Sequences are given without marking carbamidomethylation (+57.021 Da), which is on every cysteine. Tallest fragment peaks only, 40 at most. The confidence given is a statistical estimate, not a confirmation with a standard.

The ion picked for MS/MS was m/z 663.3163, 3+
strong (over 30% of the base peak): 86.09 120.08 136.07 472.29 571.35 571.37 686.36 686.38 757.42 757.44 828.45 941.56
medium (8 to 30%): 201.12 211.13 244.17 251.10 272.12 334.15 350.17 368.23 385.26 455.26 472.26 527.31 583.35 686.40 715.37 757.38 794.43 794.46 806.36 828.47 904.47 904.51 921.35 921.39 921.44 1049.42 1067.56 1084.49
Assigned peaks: y3 = 385.26, y4 = 472.29, y5 = 571.35, y6 = 686.38, y7 = 757.42, y8 = 904.47, y9 = 1067.56, b2 = 251.10, b3 = 350.17, b7 = 806.36, b8 = 921.39, y3-NH3 = 368.23, y4-NH3 = 455.26, imm. L/I = 86.09, imm. F = 120.08
Sequence: YSVLNNDDYFADVSPLR
Conf.: 0.99
Could also be: none
Chemical formula: C89H130N22O30
Theoretical neutral mass: 1986.9323 Da
Matched intensity: 52%
Cleavages seen: 10 of 16
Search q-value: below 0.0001
Protein match: Lysine-rich nucleolar protein 1 (KNOP1, Q1ED39)
Measured neutral mass: 1986.927 Da

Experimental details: The sample comes from Homo sapiens. Enzyme: trypsin. What were the spectra measured on? TripleTOF 5600.